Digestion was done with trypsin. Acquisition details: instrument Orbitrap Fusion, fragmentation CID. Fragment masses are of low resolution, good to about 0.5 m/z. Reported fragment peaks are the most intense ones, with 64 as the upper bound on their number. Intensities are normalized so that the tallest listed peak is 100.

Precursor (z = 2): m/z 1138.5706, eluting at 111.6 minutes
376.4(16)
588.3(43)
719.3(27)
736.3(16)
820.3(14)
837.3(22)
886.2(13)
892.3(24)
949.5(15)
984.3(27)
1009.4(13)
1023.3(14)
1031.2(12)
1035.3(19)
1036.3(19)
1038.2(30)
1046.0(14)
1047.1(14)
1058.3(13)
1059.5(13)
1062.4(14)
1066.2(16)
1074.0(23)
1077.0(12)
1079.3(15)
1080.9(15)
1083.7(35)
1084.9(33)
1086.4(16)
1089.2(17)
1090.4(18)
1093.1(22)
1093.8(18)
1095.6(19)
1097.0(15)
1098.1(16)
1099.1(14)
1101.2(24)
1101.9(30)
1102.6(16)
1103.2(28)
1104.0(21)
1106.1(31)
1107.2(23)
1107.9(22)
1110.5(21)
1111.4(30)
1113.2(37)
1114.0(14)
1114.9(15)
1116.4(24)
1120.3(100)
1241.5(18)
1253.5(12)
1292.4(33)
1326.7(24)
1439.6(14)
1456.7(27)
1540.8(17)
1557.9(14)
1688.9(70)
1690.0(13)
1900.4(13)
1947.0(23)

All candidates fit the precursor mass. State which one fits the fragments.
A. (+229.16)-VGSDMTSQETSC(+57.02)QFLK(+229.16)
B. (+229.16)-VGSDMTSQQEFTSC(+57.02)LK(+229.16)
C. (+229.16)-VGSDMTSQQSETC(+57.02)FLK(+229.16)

(+229.16)-VGSDMTSQQEFTSC(+57.02)LK(+229.16) (B). The number of matched b and y ions is 10 for A, 17 for B and 11 for C.

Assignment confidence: 0.99
Matched peaks: y(12) (1688.9), b(4) (588.3), y(7) (1113.2), b(10) (1292.4), y(6) (984.3), b(5) (719.3), y(10) (1456.7), y(5) (837.3), b(8) (1035.3), y(8) (1241.5), y(4) (736.3), y(1) (376.4), y(11) (1557.9), b(11) (1439.6), b(6) (820.3), y(12) M+1 (1690.0)